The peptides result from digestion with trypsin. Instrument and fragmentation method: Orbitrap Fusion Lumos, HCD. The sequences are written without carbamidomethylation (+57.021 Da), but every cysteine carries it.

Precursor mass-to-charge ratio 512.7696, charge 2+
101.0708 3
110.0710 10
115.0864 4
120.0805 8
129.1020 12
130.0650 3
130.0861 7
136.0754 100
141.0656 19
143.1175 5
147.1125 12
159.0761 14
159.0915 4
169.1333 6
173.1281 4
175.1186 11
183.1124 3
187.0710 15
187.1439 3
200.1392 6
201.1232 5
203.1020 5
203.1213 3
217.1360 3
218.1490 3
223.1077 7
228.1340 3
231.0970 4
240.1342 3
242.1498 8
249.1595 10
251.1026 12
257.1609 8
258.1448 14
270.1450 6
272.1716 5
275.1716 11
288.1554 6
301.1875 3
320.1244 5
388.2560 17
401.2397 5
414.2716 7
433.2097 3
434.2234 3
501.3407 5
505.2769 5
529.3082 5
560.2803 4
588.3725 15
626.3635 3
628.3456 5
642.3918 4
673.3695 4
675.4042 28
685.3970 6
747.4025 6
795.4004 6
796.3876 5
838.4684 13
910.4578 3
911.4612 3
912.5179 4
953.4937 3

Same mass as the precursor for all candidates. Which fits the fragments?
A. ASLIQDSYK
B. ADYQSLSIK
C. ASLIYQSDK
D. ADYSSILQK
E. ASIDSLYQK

The answer is D.

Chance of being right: 99%
Peak annotations: 101.0708 -> imm Q, 129.1020 -> y1-H2O, 130.0861 -> y1-NH3, 136.0754 -> imm Y, 147.1125 -> y1, 159.0761 -> a2, 173.1281 -> int. SI-CO, 183.1124 -> int. SI-H2O, 187.0710 -> b2, 201.1232 -> int. SI, 223.1077 -> int. YS-CO, 242.1498 -> int. LQ, 251.1026 -> int. YS, 257.1609 -> y2-H2O, 258.1448 -> y2-NH3, 270.1450 -> int. SSI-H2O, 275.1716 -> y2, 288.1554 -> int. SSI, 388.2560 -> y3, 401.2397 -> int. SSIL, 501.3407 -> y4, 588.3725 -> y5, 675.4042 -> y6, 838.4684 -> y7, 953.4937 -> y8